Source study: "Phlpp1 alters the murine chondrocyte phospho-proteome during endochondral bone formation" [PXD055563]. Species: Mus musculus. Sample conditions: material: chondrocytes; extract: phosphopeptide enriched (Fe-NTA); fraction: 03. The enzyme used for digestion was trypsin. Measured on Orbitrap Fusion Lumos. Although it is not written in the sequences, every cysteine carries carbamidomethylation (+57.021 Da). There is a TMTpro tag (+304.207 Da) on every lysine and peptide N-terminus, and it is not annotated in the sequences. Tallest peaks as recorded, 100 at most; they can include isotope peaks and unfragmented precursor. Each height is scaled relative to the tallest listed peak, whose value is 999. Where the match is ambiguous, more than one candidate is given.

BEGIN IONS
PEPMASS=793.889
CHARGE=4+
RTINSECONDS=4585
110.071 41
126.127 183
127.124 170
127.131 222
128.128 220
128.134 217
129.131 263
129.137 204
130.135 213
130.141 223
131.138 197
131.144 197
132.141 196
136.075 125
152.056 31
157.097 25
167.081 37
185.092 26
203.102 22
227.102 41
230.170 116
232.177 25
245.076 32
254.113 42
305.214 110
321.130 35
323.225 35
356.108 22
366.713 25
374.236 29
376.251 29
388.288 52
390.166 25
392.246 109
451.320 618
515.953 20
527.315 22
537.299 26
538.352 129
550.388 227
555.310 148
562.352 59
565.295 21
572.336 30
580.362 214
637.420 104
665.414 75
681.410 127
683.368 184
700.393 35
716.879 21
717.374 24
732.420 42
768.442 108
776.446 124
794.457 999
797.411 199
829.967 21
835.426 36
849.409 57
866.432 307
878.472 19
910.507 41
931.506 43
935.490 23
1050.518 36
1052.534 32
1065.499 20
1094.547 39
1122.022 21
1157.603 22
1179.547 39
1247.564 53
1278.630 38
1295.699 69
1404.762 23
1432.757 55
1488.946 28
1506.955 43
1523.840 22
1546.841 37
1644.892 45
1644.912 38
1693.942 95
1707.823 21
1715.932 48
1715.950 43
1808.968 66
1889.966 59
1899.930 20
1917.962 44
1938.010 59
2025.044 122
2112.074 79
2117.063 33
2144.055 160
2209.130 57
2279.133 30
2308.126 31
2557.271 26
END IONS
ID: SYQNS(ph)PSSEDGIRPLPEYSTEK (confidence 98%)
Modified residues: phosphorylation on S5; Monoisotopic mass: 3171.5258 Da; Cleavages seen: 17 of 21; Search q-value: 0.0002; Protein: Mediator of RNA polymerase II transcription subunit 1 (Med1, Q925J9); Residues: 1477-1498; Species: Mus musculus
Annotated peaks:
126.127,tag reporter
127.124,tag reporter
127.131,tag reporter
128.128,tag reporter
128.134,tag reporter
129.131,tag reporter
129.137,tag reporter
130.135,tag reporter
130.141,tag reporter
131.138,tag reporter
131.144,tag reporter
132.141,tag reporter
136.075,imm Y
157.097,int. PS-CO
167.081,int. PS-H2O
185.092,int. PS
227.102,int. PE
245.076,int. ED
305.214,cleaved tag
390.166,int. PEY
392.246,b(1)
451.320,y(1)
527.315,a(2)
537.299,b(2)-H2O
555.310,b(2)
562.352,y(2)-H2O
580.362,y(2)
681.410,y(3)
683.368,b(3)
768.442,y(4)
797.411,b(4)
866.432,b(5)-H3PO4
931.506,y(5)
1050.518,b(7)-H3PO4
1157.603,y(7)
1523.840,y(10)
1693.942,y(12)
1707.823,b(13)-H3PO4
1808.968,y(13)
1917.962,b(15)-H3PO4
1938.010,y(14)
2025.044,y(15)
2112.074,y(16)
2144.055,b(17)-H3PO4
2209.130,y(17)